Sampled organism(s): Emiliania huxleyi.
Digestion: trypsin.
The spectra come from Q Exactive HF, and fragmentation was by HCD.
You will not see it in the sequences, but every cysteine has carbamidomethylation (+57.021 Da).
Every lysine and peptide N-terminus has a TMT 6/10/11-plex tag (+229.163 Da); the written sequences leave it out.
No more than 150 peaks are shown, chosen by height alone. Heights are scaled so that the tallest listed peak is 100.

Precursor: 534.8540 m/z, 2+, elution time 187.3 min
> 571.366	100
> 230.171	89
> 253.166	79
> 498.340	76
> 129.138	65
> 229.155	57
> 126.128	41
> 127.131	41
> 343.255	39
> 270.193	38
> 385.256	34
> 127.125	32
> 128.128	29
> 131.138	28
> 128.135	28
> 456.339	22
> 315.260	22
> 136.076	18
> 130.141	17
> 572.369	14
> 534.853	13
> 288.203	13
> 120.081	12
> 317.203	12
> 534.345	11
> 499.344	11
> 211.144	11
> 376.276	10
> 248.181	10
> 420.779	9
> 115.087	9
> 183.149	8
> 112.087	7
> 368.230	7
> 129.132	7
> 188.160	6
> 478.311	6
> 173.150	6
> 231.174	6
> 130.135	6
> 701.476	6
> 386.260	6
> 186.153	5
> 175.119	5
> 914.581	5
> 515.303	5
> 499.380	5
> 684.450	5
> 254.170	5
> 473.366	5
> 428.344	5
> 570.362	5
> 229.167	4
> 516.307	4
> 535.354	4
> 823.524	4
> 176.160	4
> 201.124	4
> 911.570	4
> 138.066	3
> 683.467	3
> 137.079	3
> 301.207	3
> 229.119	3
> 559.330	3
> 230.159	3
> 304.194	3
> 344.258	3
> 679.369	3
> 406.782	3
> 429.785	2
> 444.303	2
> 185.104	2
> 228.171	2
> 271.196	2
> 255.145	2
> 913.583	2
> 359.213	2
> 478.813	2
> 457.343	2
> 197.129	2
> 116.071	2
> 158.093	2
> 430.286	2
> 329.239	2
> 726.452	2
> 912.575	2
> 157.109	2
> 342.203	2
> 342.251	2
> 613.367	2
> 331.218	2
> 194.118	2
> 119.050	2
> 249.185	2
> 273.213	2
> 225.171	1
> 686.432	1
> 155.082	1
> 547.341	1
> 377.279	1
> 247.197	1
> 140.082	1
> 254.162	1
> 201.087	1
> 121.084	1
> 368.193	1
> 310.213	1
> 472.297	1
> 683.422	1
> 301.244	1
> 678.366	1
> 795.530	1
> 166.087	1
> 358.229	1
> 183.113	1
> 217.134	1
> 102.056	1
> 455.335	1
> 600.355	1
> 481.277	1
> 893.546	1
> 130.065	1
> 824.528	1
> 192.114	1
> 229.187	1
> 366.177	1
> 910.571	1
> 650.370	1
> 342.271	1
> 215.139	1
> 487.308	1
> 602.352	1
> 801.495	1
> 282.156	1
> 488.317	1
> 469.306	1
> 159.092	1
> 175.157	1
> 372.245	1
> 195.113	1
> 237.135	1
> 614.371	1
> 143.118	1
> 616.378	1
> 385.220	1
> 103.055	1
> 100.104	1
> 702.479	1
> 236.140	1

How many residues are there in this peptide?
7 residues long.

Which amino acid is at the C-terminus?
Arginine (R).

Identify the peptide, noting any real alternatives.
LIDLLPR
How sure: good, 85%

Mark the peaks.
571.366 -> b3; 230.171 -> tag ion; 498.340 -> y4; 129.138 -> tag reporter; 126.128 -> tag reporter; 127.131 -> tag reporter; 343.255 -> b1; 385.256 -> y3; 127.125 -> tag reporter; 128.128 -> tag reporter; 131.138 -> tag reporter; 128.135 -> tag reporter; 456.339 -> b2; 315.260 -> a1; 130.141 -> tag reporter; 572.369 -> b3 13C; 534.853 -> parent^2; 499.344 -> y4 13C; 112.087 -> imm R-NH3; 368.230 -> y3-NH3; 129.132 -> tag reporter; 231.174 -> tag ion 13C; 130.135 -> tag reporter; 386.260 -> y3 13C; 175.119 -> y1; 684.450 -> b4; 428.344 -> a2; 535.354 -> parent^2 13C; 344.258 -> b1 13C; 255.145 -> y2-NH3; 457.343 -> b2 13C; 158.093 -> y1-NH3; 726.452 -> y6; 157.109 -> y1-H2O; 342.203 -> internal-IDL; 613.367 -> y5; 254.162 -> y2-H2O; 614.371 -> y5 13C

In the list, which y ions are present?
y1, y3, y4, y5 and y6.

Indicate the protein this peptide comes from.
RING-type domain-containing protein (EHUX00137_LOCUS4611, A0A7S3RMG6), residues 85 to 91.